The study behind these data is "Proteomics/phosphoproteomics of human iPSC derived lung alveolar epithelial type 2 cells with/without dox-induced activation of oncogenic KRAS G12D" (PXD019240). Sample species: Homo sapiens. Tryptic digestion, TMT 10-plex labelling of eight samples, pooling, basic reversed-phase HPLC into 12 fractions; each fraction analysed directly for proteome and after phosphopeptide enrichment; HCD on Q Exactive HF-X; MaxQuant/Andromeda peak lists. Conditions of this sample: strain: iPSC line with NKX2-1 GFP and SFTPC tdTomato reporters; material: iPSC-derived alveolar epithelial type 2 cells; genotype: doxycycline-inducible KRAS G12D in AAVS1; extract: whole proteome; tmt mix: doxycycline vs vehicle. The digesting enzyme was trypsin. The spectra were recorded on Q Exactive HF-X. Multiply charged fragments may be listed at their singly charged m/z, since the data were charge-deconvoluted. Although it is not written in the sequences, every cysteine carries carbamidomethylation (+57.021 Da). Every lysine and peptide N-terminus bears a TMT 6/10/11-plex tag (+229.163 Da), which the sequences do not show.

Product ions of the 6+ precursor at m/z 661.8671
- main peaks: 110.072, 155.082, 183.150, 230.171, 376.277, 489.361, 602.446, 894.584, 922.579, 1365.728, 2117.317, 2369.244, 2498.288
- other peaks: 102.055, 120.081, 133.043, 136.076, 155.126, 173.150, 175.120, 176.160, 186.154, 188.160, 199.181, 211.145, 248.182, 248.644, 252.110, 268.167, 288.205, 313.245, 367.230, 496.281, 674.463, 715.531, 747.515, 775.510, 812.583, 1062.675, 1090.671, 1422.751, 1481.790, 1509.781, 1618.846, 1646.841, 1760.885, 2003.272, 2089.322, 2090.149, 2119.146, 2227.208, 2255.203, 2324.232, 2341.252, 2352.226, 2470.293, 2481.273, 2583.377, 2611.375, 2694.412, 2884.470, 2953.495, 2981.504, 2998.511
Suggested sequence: SKTFPACDGSHNKHNELTGDNVGPLILK - confident
Chemical formula: C163[13C]16H289N43[15N]4O51S | Explained intensity: 86% | Backbone bonds with an ion: 20 of 27 | Source protein: CDGSH iron-sulfur domain-containing protein 2 (CISD2, Q8N5K1) | Location: 104-131 | Taxon: Homo sapiens | Observed mass: 3965.159 Da | Order taken from the database: S1-K2, P5-A6, C7-D8, K13-H14, T18-D20, V22-G23
Marked peaks:
102.06  imm E
110.07  imm H
120.08  imm F
133.04  imm C(cam)
155.08  internal GP
183.15  internal PL-CO
211.15  internal PL
230.17  tag ion
252.11  internal HN
268.17  internal GPL
376.28  y1
489.36  y2
602.45  y3
674.46  b2
715.53  y4
747.52  a3
775.51  b3
812.58  y5
894.58  a4
922.58  b4
1062.68  a6
1090.67  b6
1365.73  b8
1422.75  b9
1481.79  a10
1509.78  b10
1618.85  a11
1646.84  b11
1760.89  b12
2227.21  a14
2255.20  b14
2341.25  a15
2352.23  b15-NH3
2369.24  b15
2470.29  a16
2481.27  b16-NH3
2498.29  b16
2583.38  a17
2611.38  b17
2694.41  b18-H2O
2884.47  b20
2981.50  b21-NH3
2998.51  b21